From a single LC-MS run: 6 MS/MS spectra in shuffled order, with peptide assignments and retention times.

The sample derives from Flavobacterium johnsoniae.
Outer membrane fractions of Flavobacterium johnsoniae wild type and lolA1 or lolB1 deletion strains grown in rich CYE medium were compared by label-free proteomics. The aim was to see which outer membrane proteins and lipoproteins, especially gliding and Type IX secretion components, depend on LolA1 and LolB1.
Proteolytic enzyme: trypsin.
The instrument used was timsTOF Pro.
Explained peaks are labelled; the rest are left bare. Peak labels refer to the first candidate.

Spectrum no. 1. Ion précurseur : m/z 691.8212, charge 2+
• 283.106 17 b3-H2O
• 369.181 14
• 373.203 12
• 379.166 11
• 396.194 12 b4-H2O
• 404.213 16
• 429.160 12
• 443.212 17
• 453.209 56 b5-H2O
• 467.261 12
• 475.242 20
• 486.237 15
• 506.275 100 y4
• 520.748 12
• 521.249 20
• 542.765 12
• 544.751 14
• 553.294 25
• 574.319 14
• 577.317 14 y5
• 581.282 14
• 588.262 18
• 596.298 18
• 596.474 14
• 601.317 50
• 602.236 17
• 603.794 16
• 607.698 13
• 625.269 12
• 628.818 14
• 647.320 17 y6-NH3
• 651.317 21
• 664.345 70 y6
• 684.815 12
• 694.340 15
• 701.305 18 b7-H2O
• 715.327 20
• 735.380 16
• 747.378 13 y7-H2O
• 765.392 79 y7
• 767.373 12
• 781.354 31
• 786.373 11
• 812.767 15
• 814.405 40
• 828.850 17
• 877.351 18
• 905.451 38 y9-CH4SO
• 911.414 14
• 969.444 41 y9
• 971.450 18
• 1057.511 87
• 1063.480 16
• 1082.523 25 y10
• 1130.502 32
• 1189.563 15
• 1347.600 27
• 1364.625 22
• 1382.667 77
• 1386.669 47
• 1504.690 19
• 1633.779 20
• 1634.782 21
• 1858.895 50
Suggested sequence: ENGLGM(ox)TSAPSFR, probability 99%
RT (min): 25.6

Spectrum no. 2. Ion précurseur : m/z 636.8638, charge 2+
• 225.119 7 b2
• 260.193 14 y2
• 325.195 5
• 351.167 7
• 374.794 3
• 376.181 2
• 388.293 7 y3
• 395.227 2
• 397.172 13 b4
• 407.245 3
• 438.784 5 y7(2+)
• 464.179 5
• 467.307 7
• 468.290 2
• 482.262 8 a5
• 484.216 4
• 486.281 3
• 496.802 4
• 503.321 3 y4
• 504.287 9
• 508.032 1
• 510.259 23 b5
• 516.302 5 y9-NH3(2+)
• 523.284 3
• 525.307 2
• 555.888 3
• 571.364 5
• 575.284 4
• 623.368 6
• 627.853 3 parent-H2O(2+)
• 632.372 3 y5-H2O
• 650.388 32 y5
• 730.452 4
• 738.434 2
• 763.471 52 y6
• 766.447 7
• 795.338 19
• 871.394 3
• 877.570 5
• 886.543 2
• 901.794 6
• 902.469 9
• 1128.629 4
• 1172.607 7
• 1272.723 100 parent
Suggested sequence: (pyro)-QLGDILFDKLK, probability 99%
RT (min): 52.7

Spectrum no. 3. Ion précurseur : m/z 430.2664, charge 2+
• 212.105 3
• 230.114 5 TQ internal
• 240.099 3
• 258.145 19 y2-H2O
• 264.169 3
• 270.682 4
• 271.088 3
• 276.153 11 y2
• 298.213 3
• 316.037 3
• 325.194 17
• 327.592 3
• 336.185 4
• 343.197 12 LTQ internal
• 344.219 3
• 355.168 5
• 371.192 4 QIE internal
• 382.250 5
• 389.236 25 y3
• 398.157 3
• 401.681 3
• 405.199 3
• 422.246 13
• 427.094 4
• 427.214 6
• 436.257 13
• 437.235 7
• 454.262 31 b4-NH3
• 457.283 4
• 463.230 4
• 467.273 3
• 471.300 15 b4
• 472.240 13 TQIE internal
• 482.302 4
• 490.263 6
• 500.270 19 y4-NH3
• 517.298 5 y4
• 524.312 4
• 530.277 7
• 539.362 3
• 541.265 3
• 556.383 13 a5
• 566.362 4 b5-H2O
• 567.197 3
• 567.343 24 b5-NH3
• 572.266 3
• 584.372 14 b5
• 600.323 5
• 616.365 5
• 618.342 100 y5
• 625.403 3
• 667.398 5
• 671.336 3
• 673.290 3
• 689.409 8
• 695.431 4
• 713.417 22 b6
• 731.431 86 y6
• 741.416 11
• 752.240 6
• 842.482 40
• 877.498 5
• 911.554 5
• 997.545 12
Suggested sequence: KLTQIEK, probability 99%
RT (min): 10.9

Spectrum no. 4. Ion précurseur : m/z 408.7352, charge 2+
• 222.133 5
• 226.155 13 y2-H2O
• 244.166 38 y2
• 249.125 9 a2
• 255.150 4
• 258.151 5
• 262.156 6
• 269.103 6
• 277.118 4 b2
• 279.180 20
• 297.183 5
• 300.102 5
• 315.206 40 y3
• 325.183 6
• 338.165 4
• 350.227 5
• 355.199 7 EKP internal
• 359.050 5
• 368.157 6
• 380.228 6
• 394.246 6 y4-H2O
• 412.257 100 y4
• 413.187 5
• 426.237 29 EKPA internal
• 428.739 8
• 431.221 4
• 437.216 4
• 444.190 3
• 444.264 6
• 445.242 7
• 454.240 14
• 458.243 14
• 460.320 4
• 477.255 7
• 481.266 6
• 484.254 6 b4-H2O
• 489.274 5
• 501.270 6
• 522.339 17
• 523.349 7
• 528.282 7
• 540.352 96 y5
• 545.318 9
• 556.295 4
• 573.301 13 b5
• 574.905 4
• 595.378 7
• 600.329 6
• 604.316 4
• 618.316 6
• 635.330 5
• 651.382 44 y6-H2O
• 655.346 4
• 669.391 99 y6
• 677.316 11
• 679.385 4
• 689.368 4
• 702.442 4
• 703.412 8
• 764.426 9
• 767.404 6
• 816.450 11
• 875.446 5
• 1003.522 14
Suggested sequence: FEKPAPK, probability 99%
RT (min): 9.9

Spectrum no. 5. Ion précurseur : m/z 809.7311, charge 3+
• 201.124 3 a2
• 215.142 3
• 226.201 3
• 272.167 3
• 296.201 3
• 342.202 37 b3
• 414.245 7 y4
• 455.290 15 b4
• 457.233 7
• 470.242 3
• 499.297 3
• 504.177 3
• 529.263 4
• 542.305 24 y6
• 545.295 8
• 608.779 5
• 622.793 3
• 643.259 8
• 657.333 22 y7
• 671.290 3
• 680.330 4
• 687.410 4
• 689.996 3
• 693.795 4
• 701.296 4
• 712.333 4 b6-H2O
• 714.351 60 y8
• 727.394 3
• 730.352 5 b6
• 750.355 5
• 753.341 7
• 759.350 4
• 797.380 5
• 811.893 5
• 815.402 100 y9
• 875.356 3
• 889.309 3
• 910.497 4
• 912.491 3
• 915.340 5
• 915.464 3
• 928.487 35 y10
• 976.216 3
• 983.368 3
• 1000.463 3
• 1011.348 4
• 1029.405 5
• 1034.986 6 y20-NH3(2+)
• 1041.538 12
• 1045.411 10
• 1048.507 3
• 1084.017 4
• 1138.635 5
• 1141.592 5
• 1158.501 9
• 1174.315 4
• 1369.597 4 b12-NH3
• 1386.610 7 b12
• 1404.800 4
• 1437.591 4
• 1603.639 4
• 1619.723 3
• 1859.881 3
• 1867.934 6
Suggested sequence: DLLIDC(cam)QGNWGNILTGDGAAAPR, probability 99%
RT (min): 52.0

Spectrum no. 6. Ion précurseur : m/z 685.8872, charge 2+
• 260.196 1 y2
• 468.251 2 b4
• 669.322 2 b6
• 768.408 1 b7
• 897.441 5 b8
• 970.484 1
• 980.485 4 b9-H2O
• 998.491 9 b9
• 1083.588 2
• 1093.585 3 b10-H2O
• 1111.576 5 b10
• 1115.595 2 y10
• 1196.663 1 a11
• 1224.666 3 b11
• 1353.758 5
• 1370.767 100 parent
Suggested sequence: VRPDSNVETLLK, probability 99%
RT (min): 28.9